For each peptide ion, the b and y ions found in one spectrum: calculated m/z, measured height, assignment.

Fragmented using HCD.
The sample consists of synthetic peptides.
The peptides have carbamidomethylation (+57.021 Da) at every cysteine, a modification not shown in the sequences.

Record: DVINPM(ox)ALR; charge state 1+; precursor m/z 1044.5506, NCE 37
-----
175.119 | 999 (y1),
215.103 | 531 (b2),
288.203 | 220 (y2),
328.187 | 324 (b3),
359.240 | 450 (y3),
442.230 | 214 (b4)
-----

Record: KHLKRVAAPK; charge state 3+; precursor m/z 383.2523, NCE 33
-----
147.113 | 317 (y1),
244.166 | 983 (y2),
441.798 | 493 (y8^2+),
452.796 | 599 (b8^2+),
510.327 | 999 (y9^2+),
641.409 | 393 (y6),
769.504 | 453 (y7),
882.588 | 522 (y8)
-----

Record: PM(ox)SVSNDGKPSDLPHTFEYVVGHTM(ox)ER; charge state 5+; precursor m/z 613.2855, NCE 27
-----
175.119 | 113 (y1),
245.095 | 173 (b2),
332.127 | 42 (b3),
345.155 | 114 (y5^2+),
373.666 | 138 (y6^2+),
423.200 | 114 (y7^2+),
431.196 | 109 (b4),
451.197 | 34 (y3),
466.711 | 43 (b9^2+),
526.912 | 154 (b15^3+),
541.252 | 95 (y13^3+),
552.245 | 117 (y4),
560.595 | 74 (b16^3+),
573.603 | 120 (y14^3+),
611.298 | 292 (y15^3+),
616.267 | 330 (b12^2+),
632.271 | 61 (b6),
652.632 | 85 (b18^3+),
672.809 | 84 (b13^2+),
692.322 | 155 (y11^2+),
706.986 | 148 (b19^3+),
711.002 | 999 (y18^3+),
740.009 | 69 (b20^3+),
742.846 | 192 (y12^2+),
746.325 | 202 (y6),
747.298 | 167 (b7),
804.319 | 69 (b8),
811.375 | 86 (y13^2+),
845.393 | 95 (y7),
859.901 | 132 (y14^2+)
-----

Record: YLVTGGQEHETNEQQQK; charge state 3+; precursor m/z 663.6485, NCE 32
-----
147.113 | 290 (y1),
275.171 | 209 (y2),
277.155 | 999 (b2),
756.837 | 340 (y13^2+),
807.361 | 705 (y14^2+),
856.895 | 874 (y15^2+),
857.887 | 450 (b15^2+),
875.422 | 202 (y7),
913.437 | 167 (y16^2+),
1004.464 | 175 (y8)
-----

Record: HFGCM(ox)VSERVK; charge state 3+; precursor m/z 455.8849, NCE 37
-----
147.113 | 68 (y1),
201.645 | 10 (y3^2+),
246.181 | 38 (y2),
251.597 | 54 (b4^2+),
266.166 | 6 (y4^2+),
285.135 | 352 (b2),
309.682 | 52 (y5^2+),
325.115 | 6 (b5^2+),
342.156 | 90 (b3),
402.282 | 130 (y3),
432.734 | 7 (y7^2+),
502.187 | 581 (b4),
512.749 | 11 (y8^2+),
531.325 | 217 (y4),
541.260 | 8 (y9^2+),
560.737 | 10 (b9^2+),
614.794 | 6 (y10^2+),
618.357 | 999 (y5),
649.222 | 120 (b5),
717.425 | 250 (y6),
748.291 | 11 (b6),
864.461 | 12 (y7)
-----

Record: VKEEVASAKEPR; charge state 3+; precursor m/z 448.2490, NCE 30
-----
175.119 | 45 (y1),
228.171 | 117 (b2),
265.158 | 62 (y4^2+),
272.172 | 656 (y2),
300.677 | 40 (y5^2+),
344.193 | 114 (y6^2+),
357.213 | 50 (b3),
379.711 | 122 (y7^2+),
401.214 | 113 (y3),
429.246 | 155 (y8^2+),
486.256 | 60 (b4),
493.767 | 169 (y9^2+),
529.309 | 151 (y4),
558.288 | 999 (y10^2+),
585.324 | 38 (b5),
600.346 | 122 (y5),
622.336 | 599 (y11^2+),
656.361 | 21 (b6),
687.378 | 260 (y6),
758.416 | 224 (y7),
814.430 | 33 (b8),
857.484 | 96 (y8),
986.527 | 42 (y9),
1115.569 | 19 (y10)
-----

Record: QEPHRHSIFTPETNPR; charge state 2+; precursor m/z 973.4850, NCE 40
-----
175.119 | 571 (y1),
258.108 | 213 (b2),
272.172 | 877 (y2),
355.161 | 68 (b3),
386.215 | 118 (y3),
487.262 | 856 (y4),
492.220 | 96 (b4),
493.252 | 64 (b8^2+),
616.305 | 96 (y5),
617.310 | 81 (b10^2+),
648.321 | 256 (b5),
713.358 | 560 (y6),
785.380 | 107 (b6),
814.405 | 264 (y7),
844.934 | 999 (y14^2+),
909.456 | 146 (y15^2+),
961.474 | 482 (y8),
985.496 | 76 (b8),
1074.558 | 297 (y9),
1132.565 | 90 (b9),
1161.590 | 729 (y10),
1233.612 | 102 (b10),
1298.649 | 995 (y11),
1459.708 | 124 (b12)
-----

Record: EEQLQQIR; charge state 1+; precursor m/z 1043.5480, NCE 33
-----
175.119 | 880 (y1),
288.203 | 168 (y2),
387.151 | 859 (b3),
416.262 | 245 (y3),
500.235 | 398 (b4),
628.294 | 274 (b5),
756.352 | 312 (b6),
785.463 | 999 (y6),
914.505 | 679 (y7)
-----

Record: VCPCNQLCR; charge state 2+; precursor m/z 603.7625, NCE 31
-----
175.119 | 26 (y1),
260.106 | 191 (b2),
335.150 | 30 (y2),
425.687 | 13 (y6^2+),
448.234 | 32 (y3),
474.213 | 483 (y7^2+),
554.228 | 91 (y8^2+),
576.292 | 28 (y4),
690.335 | 96 (y5),
850.366 | 95 (y6),
947.419 | 999 (y7),
1107.449 | 5 (y8)
-----

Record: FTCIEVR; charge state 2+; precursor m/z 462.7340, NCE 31
-----
175.119 | 96 (y1),
249.123 | 125 (b2),
274.187 | 233 (y2),
338.676 | 105 (y5^2+),
389.200 | 48 (y6^2+),
403.230 | 226 (y3),
409.154 | 11 (b3),
516.314 | 346 (y4),
676.345 | 999 (y5),
777.392 | 449 (y6)
-----

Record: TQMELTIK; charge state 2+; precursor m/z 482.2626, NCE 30
-----
147.113 | 173 (y1),
230.114 | 429 (b2),
260.197 | 105 (y2),
361.154 | 20 (b3),
361.245 | 115 (y3),
431.739 | 19 (y7^2+),
474.329 | 161 (y4),
490.197 | 11 (b4),
603.371 | 213 (y5),
734.412 | 999 (y6),
862.470 | 54 (y7)
-----